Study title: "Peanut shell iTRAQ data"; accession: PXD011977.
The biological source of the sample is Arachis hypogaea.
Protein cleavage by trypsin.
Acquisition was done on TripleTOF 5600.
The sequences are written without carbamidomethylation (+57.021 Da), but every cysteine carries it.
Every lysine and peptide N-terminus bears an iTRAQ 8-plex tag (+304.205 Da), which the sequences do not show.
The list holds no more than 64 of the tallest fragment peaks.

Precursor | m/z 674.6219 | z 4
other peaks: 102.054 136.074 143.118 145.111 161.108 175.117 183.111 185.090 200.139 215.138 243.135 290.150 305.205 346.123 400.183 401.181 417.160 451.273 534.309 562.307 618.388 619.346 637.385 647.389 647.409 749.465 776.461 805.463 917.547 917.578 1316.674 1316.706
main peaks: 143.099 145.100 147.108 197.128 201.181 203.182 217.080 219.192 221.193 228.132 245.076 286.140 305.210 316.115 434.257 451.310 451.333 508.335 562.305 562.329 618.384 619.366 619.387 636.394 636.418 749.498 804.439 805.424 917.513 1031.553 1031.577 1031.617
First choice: EQLELNLDGLTTDEAIQGK
Estimated confidence: 0.99
Formula: C102[13C]14H195N29[15N]2O41
Monoisotopic mass: 2694.4537 Da
Intensity explained: 46%
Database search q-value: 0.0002
Observed mass: 2694.458 Da
Labelled peaks:
102.054 → immonium E
286.140 → LDG internal
305.210 → tag ion
346.123 → TDE internal
400.183 → NLDG internal
417.160 → TDEA internal
434.257 → b_1
451.310 → y_1
508.335 → y_2
534.309 → a_2
562.307 → b_2
618.384 → y_3-H2O
619.366 → y_3-NH3
636.394 → y_3
647.409 → a_3
749.465 → y_4
804.439 → b_4
917.513 → b_5
1031.577 → b_6
1316.706 → b_9